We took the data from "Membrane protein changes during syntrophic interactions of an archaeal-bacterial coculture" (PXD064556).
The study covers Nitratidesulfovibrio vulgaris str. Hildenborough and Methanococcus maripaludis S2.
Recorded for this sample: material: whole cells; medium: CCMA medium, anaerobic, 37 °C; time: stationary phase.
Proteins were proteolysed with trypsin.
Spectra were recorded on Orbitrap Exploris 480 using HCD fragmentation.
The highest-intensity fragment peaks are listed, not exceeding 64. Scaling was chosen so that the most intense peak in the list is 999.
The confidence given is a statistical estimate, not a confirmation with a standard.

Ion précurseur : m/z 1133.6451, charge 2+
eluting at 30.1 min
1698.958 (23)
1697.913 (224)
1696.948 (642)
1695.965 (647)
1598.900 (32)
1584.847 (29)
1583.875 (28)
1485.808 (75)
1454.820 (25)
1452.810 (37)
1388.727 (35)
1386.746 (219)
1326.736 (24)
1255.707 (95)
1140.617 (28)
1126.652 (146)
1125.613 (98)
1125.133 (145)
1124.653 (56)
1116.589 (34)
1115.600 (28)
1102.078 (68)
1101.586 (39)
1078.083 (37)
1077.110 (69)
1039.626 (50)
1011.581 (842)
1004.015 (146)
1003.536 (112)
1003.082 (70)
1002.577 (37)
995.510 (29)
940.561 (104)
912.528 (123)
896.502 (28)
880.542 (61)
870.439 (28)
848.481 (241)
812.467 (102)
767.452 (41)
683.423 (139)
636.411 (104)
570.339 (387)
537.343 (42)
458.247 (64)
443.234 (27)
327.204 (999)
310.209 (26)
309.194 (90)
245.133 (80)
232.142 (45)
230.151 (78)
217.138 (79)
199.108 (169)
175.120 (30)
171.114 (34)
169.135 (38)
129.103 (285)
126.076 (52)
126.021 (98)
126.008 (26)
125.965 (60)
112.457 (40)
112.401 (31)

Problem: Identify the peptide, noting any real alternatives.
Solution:
#1 LMPTKPLVMESVKEIPQLGR (0.99)

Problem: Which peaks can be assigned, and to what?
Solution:
- int. LG, 171.114
- y1, 175.120
- int. PT, 199.108
- a2, 217.138
- int. TK, 230.151
- y2, 232.142
- b2, 245.133
- int. PTK-H2O, 309.194
- int. PTK, 327.204
- b4, 443.234
- int. MPTK, 458.247
- int. PTKPL, 537.343
- y5, 570.339
- int. PTKPLV, 636.411
- y6, 683.423
- y7, 812.467
- y15^2+, 848.481
- b8, 880.542
- y16^2+, 912.528
- y8, 940.561
- y18-H2O^2+, 1002.577
- y18-H2O^2+ M+1, 1003.082
- b9, 1011.581
- y9, 1039.626
- y19^2+, 1077.110
- p-NH3^2+, 1125.133
- b10, 1140.617
- y11, 1255.707
- y12, 1386.746
- b13, 1454.820
- y13, 1485.808
- b14, 1583.875
- y14, 1598.900
- y15, 1695.965
- b15, 1696.948

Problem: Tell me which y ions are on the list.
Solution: y1, y2, y5, y6, y7, y8, y9, y11, y12, y13, y14, y15, y16 and y19.

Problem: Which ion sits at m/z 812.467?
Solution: The ion y7 gives the peak at m/z 812.467; it corresponds to the last 7 residues (EIPQLGR), charge 1+.